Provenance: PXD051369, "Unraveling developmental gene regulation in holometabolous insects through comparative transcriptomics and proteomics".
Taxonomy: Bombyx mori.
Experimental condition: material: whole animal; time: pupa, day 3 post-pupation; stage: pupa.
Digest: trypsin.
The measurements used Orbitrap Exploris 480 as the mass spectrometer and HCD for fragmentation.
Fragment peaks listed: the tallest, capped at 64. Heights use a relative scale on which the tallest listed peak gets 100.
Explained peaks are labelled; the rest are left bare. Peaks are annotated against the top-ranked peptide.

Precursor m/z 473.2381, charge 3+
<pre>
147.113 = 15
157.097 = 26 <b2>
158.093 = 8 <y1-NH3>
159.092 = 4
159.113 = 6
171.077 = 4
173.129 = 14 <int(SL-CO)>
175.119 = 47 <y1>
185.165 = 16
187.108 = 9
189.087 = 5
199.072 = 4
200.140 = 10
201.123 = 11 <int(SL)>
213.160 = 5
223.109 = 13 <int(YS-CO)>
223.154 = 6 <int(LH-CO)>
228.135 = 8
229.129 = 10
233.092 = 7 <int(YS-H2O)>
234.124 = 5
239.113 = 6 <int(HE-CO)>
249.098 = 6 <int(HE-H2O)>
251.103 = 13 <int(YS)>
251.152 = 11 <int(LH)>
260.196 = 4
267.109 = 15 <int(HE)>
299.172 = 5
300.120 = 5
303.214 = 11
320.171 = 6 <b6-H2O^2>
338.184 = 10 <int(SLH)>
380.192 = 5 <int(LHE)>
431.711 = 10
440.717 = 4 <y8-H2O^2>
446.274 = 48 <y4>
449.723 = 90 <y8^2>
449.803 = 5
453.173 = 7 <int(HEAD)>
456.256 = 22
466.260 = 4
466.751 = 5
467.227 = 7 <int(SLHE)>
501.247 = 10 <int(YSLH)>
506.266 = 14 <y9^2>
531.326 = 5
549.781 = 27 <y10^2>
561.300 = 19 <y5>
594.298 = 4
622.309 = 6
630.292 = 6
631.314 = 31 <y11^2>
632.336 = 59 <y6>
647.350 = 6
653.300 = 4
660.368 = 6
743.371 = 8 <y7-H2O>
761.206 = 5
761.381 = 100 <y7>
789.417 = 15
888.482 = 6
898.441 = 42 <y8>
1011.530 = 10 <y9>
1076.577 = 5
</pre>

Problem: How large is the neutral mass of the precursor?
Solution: That works out to 1416.692 Da: (m/z − 1.00728) × 3.

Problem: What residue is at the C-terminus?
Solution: Arginine (R).

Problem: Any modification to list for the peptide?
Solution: The answer is no.

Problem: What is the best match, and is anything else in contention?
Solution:
* GVYSLHEADGTIR - 0.90
Likely interfering peptide: IVESTVEELDKR (3+), giving b2 213.160, y2 303.214, y4 531.326, y5 660.368, y6 789.417, y7 888.482